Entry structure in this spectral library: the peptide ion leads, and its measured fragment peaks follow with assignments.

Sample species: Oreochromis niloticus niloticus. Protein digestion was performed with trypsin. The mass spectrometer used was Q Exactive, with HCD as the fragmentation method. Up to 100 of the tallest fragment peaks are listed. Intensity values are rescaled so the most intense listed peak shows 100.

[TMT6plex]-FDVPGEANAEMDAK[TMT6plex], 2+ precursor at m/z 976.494
    {108.56, 2}
    {110.07, 2}
    {114.22, 2}
    {121.03, 2}
    {138.06, 9}
    {144.94, 2}
    {168.07, 2}
    {173.15, 2}
    {175.16, 3}
    {186.15, 2}
    {188.16, 2}
    {197.13, 2} = int. VP
    {230.17, 47} = tag ion
    {239.72, 2}
    {242.48, 1}
    {248.18, 5}
    {248.52, 1}
    {284.12, 2} = int. PGE
    {314.65, 2}
    {317.20, 2}
    {349.24, 8} = a1
    {355.16, 2} = int. PGEA
    {376.28, 14} = y1
    {377.24, 10} = b1
    {412.28, 2}
    {420.28, 5}
    {430.29, 3} = y2-NH3
    {447.31, 47} = y2
    {452.18, 2}
    {491.26, 3}
    {492.27, 100} = b2
    {529.36, 3}
    {562.34, 8} = y3
    {563.30, 2}
    {563.34, 12} = a3
    {591.34, 35} = b3
    {658.40, 6}
    {669.29, 2}
    {681.33, 3} = y11++
    {693.38, 7} = y4
    {807.65, 2}
    {822.43, 2} = y5
    {843.52, 2}
    {874.45, 2} = b6
    {875.45, 3} = y6-H2O
    {883.05, 2}
    {893.46, 5} = y6
    {967.49, 3} = precursor-H2O++
    {967.98, 7} = precursor-NH3++
    {1007.50, 3} = y7
    {1078.54, 2} = y8
    {1259.60, 2} = b10
    {1264.61, 3} = y10
    {1361.66, 28} = y11
    {1460.54, 2}
    {1460.73, 9} = y12
    {1505.66, 6}
    {1567.41, 2}
    {1572.24, 2}
    {1577.76, 2}
    {1794.84, 6}
    {1796.85, 10}
Estimated probability: 99%

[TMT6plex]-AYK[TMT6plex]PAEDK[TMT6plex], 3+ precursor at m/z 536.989
    {100.10, 3}
    {100.10, 2}
    {110.07, 4}
    {136.08, 3} = immonium Y
    {141.10, 3}
    {155.13, 4}
    {156.12, 6}
    {157.13, 2}
    {158.13, 3}
    {158.14, 3}
    {167.06, 2}
    {169.10, 2}
    {173.15, 7}
    {175.12, 1}
    {175.16, 5}
    {186.15, 7}
    {188.16, 7}
    {220.15, 1}
    {221.16, 1}
    {229.17, 4}
    {230.17, 100} = tag ion
    {248.18, 11}
    {273.21, 14} = a1
    {298.14, 2} = int. PAE
    {299.06, 6}
    {301.21, 22} = b1
    {313.24, 4}
    {330.27, 3}
    {344.98, 1}
    {359.25, 1} = y1-NH3
    {375.27, 2}
    {376.28, 39} = y1
    {386.26, 3}
    {394.72, 1} = y5++
    {396.77, 1}
    {397.27, 13}
    {411.27, 14} = b3++
    {413.17, 2} = int. PAED
    {436.28, 4} = a2
    {464.27, 13} = b2
    {481.29, 6}
    {491.30, 8} = y2
    {495.31, 5} = b5++
    {521.33, 3}
    {545.84, 2}
    {559.83, 5} = b6++
    {573.35, 8} = y6++
    {592.36, 3}
    {616.85, 2}
    {617.35, 15} = b7++
    {620.34, 6} = y3
    {626.35, 10}
    {631.31, 3}
    {633.32, 3}
    {636.41, 3}
    {638.42, 3}
    {646.37, 1} = y7-NH3++
    {654.88, 9} = y7++
    {664.40, 10}
    {666.41, 9}
    {689.90, 1}
    {690.40, 10}
    {691.38, 5} = y4
    {711.40, 1}
    {717.41, 2}
    {717.91, 5}
    {725.92, 8}
    {726.42, 38}
    {726.92, 43}
    {727.42, 52}
    {741.92, 1}
    {770.43, 1} = y5-H2O
    {787.43, 2}
    {788.43, 41} = y5
    {821.53, 2} = b3
    {917.54, 2}
    {920.54, 1}
    {933.49, 1}
    {961.53, 1}
    {962.53, 1}
    {988.57, 2}
    {990.57, 2}
    {1076.56, 3}
    {1077.56, 3}
    {1078.57, 4}
    {1096.58, 1}
    {1151.63, 2}
    {1154.63, 2}
    {1222.67, 1}
    {1223.67, 2}
    {1224.68, 2}
    {1278.69, 1}
    {1281.69, 1}
    {1294.70, 10}
    {1296.71, 6}
    {1298.72, 10}
    {1300.72, 6}
Estimated probability: 99%

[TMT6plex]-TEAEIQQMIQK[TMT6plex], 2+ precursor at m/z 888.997
    {101.07, 5} = immonium Q
    {110.07, 6}
    {112.09, 2}
    {120.08, 6}
    {136.08, 4}
    {138.05, 2}
    {156.12, 1}
    {157.13, 1}
    {158.09, 5}
    {159.09, 2}
    {173.15, 8}
    {175.12, 13}
    {175.16, 4}
    {176.16, 6}
    {186.09, 2}
    {186.15, 4}
    {188.16, 8}
    {229.17, 5}
    {230.17, 100} = tag ion
    {232.14, 7}
    {242.15, 2}
    {248.18, 18}
    {259.20, 2}
    {286.15, 2}
    {287.19, 9}
    {303.22, 4} = a1
    {315.26, 6}
    {317.20, 2}
    {326.14, 4}
    {329.24, 2}
    {331.22, 10} = b1
    {343.17, 2}
    {343.25, 6}
    {344.21, 4}
    {345.20, 2}
    {361.20, 2}
    {375.27, 2}
    {376.28, 38} = y1
    {377.24, 2}
    {432.26, 3} = a2
    {444.30, 5}
    {445.27, 2}
    {460.26, 11} = b2
    {473.27, 4}
    {473.33, 2}
    {476.24, 2}
    {477.32, 2}
    {487.31, 3} = y2-NH3
    {501.32, 3}
    {504.33, 15} = y2
    {515.34, 4}
    {531.30, 6} = b3
    {532.36, 1}
    {561.32, 1}
    {586.41, 3}
    {602.31, 3}
    {617.42, 6} = y3
    {632.34, 3} = a4
    {659.34, 1}
    {660.34, 24} = b4
    {671.32, 5}
    {703.36, 1}
    {731.36, 3}
    {733.44, 1}
    {748.46, 6} = y4
    {773.42, 8} = b5
    {776.38, 1}
    {788.37, 6}
    {818.39, 2}
    {860.44, 2}
    {876.51, 7} = y5
    {879.50, 2}
    {880.00, 3}
    {880.49, 4} = precursor-NH3++
    {880.93, 2}
    {901.48, 8} = b6
    {918.50, 1}
    {930.52, 2}
    {958.47, 2}
    {959.49, 2}
    {1004.58, 6} = y6
    {1029.55, 9} = b7
    {1046.54, 5}
    {1086.54, 2}
    {1118.67, 1}
    {1160.57, 5} = b8
    {1161.58, 5} = b8 13C
    {1175.58, 5}
    {1177.57, 1}
    {1273.66, 3} = b9
    {1286.60, 1}
    {1304.63, 2}
    {1318.72, 1}
    {1401.71, 4}
    {1618.73, 3}
    {1619.75, 6}
    {1619.86, 7}
    {1621.87, 8}
    {1622.75, 2}
    {1622.90, 3}
Estimated probability: 99%

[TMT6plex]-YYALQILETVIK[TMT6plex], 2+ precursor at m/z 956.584
    {101.07, 13} = immonium Q
    {102.06, 8} = immonium E
    {104.05, 4}
    {106.29, 4}
    {110.07, 33}
    {115.09, 4}
    {120.08, 31}
    {133.04, 3}
    {136.08, 16} = immonium Y
    {138.06, 4}
    {141.10, 9}
    {155.08, 8}
    {156.08, 4}
    {159.09, 8}
    {169.10, 6}
    {169.13, 5}
    {173.15, 7}
    {175.12, 7}
    {175.16, 5}
    {183.15, 4}
    {185.13, 3} = int. AL
    {188.16, 6}
    {197.13, 4}
    {201.12, 3} = int. TV
    {204.09, 4}
    {213.09, 4}
    {215.14, 4} = int. LE-CO
    {216.10, 6}
    {217.08, 4}
    {224.14, 9}
    {226.12, 7}
    {229.12, 5}
    {230.17, 100} = tag ion
    {242.15, 5} = int. LQ
    {243.13, 4} = int. LE
    {248.18, 12}
    {252.13, 10}
    {292.13, 4}
    {297.16, 4}
    {312.16, 6}
    {323.17, 3}
    {326.17, 3}
    {359.21, 6}
    {365.24, 15} = a1
    {376.28, 76} = y1
    {392.23, 3}
    {393.23, 33} = b1
    {415.20, 4}
    {458.28, 4}
    {463.31, 5}
    {464.70, 5}
    {473.71, 3}
    {489.24, 3}
    {489.36, 24} = y2
    {500.22, 7}
    {500.73, 7}
    {528.30, 9} = a2
    {547.83, 3}
    {556.30, 29} = b2
    {588.43, 11} = y3
    {599.34, 4} = a3
    {617.25, 9}
    {627.33, 35} = b3
    {649.38, 6}
    {673.81, 3}
    {689.48, 18} = y4
    {715.38, 3}
    {720.41, 6}
    {730.34, 6}
    {740.42, 24} = b4
    {757.45, 4}
    {807.44, 15}
    {818.52, 12} = y5
    {840.48, 5} = a5
    {859.38, 8}
    {868.47, 36} = b5
    {928.40, 3}
    {929.41, 3}
    {929.55, 4}
    {931.60, 20} = y6
    {944.50, 7}
    {947.41, 3}
    {948.08, 5}
    {981.56, 20} = b6
    {999.44, 3}
    {1000.44, 3}
    {1017.46, 6}
    {1044.68, 11} = y7
    {1094.64, 12} = b7
    {1172.75, 9} = y8
    {1223.69, 8} = b8
    {1285.83, 4} = y9
    {1306.69, 4}
    {1324.74, 6} = b9
    {1356.87, 7} = y10
    {1405.80, 5} = b10-H2O
    {1520.92, 3}
    {1683.99, 3}
    {1755.02, 6}
    {1756.04, 10}
Estimated probability: 99%

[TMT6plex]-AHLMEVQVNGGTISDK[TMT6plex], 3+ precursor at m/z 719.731
    {101.07, 25} = immonium Q
    {102.06, 5} = immonium E
    {104.05, 17} = immonium M
    {110.07, 36} = immonium H
    {117.10, 3}
    {120.08, 8}
    {136.08, 8}
    {147.08, 2}
    {156.12, 2}
    {159.09, 4}
    {159.13, 2}
    {169.13, 4}
    {172.07, 7} = int. NG
    {173.15, 5}
    {175.12, 10}
    {175.16, 3}
    {176.16, 4}
    {182.13, 3}
    {183.11, 12} = int. IS-H2O
    {186.15, 4}
    {187.14, 5}
    {188.16, 6}
    {198.09, 3} = int. GGT-H2O
    {200.14, 5} = int. VQ-CO
    {201.12, 5} = int. IS
    {205.64, 2}
    {211.11, 7} = int. EV-H2O
    {213.09, 2}
    {214.12, 2} = int. VN
    {216.10, 2} = int. GGT
    {219.64, 4} = b2++
    {228.13, 11} = int. VQ
    {229.09, 3} = int. NGG
    {229.12, 2} = int. EV
    {230.17, 88} = tag ion
    {237.12, 2}
    {247.18, 3}
    {248.18, 68}
    {251.15, 3} = int. HL
    {257.17, 5}
    {261.09, 8} = int. ME
    {262.18, 4}
    {268.18, 3}
    {273.21, 6} = a1
    {276.18, 30} = b3++
    {283.18, 3}
    {295.10, 5}
    {301.21, 15} = b1
    {312.13, 5}
    {313.24, 3}
    {327.70, 6}
    {330.14, 3} = int. NGGT
    {330.27, 3}
    {339.17, 3}
    {341.70, 21} = b4++
    {360.16, 2} = int. MEV
    {367.23, 2}
    {375.27, 2}
    {376.28, 77} = y1
    {386.26, 3}
    {392.22, 11}
    {394.17, 3}
    {405.72, 4}
    {406.22, 100} = b5++
    {410.27, 7} = a2
    {432.75, 3}
    {438.27, 54} = b2
    {441.76, 8}
    {455.75, 25} = b6++
    {464.27, 11}
    {491.30, 19} = y2
    {505.79, 4}
    {510.78, 3} = y8++
    {513.33, 5}
    {519.78, 21} = b7++
    {523.36, 5} = a3
    {551.35, 41} = b3
    {569.32, 2} = b8++
    {577.33, 2}
    {578.33, 63} = y3
    {682.39, 22} = b4
    {691.42, 21} = y4
    {715.42, 3}
    {783.44, 6} = a5
    {792.47, 8} = y5
    {811.43, 43} = b5
    {849.49, 8} = y6
    {882.51, 4} = a6
    {888.50, 2} = y7-H2O
    {906.51, 16} = y7
    {910.50, 22} = b6
    {927.53, 3}
    {1002.54, 5} = y8-H2O
    {1003.53, 6} = y8-NH3
    {1020.55, 17} = y8
    {1031.52, 2}
    {1038.56, 13} = b7
    {1102.60, 2} = y9-NH3
    {1119.62, 5} = y9
    {1137.64, 3} = b8
Estimated probability: 99%